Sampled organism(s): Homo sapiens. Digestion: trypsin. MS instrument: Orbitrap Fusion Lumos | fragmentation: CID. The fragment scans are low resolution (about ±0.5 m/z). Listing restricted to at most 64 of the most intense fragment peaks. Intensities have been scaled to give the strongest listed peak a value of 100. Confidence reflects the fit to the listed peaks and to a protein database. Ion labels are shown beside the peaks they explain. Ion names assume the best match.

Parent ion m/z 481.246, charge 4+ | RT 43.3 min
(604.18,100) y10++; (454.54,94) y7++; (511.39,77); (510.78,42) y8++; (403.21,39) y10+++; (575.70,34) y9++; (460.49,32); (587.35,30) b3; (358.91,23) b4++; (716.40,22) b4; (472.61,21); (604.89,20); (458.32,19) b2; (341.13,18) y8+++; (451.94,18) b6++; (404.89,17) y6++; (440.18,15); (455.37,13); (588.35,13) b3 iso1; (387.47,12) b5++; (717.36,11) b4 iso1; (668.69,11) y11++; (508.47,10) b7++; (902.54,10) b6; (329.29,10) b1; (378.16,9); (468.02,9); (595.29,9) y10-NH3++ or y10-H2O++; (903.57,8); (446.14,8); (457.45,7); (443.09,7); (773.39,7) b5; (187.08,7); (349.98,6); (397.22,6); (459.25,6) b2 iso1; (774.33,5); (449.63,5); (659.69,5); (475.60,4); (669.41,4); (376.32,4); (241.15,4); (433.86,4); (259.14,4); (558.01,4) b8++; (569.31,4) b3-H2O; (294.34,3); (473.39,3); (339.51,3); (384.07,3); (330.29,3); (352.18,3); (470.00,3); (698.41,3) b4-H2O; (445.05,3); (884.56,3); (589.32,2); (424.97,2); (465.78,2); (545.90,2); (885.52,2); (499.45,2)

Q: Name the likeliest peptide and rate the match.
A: (+229.16)-VEEEGEIVMVHEHR (prob. 0.99)